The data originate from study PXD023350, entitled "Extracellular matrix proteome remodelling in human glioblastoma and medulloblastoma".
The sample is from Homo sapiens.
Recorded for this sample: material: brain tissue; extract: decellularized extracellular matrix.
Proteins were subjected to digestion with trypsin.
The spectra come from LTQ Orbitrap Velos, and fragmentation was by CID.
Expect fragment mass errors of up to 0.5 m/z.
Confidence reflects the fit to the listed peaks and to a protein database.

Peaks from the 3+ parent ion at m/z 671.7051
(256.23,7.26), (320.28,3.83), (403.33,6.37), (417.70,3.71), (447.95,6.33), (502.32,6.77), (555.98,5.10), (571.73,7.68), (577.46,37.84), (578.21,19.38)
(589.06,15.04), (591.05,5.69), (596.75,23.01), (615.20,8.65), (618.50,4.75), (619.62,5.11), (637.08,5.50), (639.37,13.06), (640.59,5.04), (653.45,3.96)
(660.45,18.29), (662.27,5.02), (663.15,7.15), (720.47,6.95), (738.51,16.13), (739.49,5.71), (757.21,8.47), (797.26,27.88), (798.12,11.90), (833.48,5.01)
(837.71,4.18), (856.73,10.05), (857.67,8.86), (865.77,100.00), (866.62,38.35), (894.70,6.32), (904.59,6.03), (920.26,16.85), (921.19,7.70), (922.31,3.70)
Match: [Carbamidomethyl]-IIHGNQIATNGVVHVIDR (moderate)
Neutral mass: 2012.093 Da
Assignments: a(2) 256.23, y(5)++ 320.28, y(8)++ 447.95, y(4) 502.32, y(16)+++ 577.46, b(11)++ 589.06, y(11)++ 591.05, y(17)+++ 615.20, y(5) 639.37, y(6) 738.51, y(6) isotope 739.49, y(15)++ or b(15)-H2O++ 797.26, b(7) 833.48, y(7) 837.71, y(16)-H2O++ 856.73, y(16)++ 865.77, y(8) 894.70, b(8) 904.59, b(17)++ 920.26